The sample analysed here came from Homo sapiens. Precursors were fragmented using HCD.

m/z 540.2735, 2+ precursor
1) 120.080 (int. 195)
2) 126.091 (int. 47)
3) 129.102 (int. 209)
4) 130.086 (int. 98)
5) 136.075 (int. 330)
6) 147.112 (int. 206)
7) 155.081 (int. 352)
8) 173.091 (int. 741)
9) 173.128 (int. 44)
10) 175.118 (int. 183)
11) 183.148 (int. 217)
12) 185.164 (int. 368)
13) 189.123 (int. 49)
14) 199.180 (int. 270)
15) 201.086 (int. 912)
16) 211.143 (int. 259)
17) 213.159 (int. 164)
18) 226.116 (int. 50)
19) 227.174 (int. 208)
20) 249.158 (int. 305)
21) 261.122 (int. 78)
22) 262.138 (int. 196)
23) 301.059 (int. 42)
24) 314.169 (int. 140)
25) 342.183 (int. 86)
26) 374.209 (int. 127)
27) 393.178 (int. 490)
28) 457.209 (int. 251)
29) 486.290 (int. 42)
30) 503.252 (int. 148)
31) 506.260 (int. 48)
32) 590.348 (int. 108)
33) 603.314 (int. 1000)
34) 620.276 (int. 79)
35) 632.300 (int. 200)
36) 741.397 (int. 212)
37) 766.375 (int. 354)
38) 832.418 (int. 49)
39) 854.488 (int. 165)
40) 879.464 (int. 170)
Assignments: 129.10 [y1-H2O] | 130.09 [y1-NH3] | 136.08 [imm. Y] | 147.11 [y1] | 173.09 [a2] | 183.15 [internal PI-CO] | 201.09 [b2] | 211.14 [internal PI] | 261.12 [internal YP] | 262.14 [y2] | 314.17 [b3] | 342.18 [internal PIM] | 393.18 [y3] | 457.21 [internal PIMD] | 506.26 [y4] | 603.31 [y5] | 766.38 [y6] | 879.46 [y7]
Rank 1: AEIYPIMDK
Confidence: 99%
Monoisotopic mass: 1078.5369 Da | Share of listed intensity explained: 63% | Bonds covered: 7 of 8 | Source protein: Caspase-1 (CASP1, P29466) | Residues: 150-158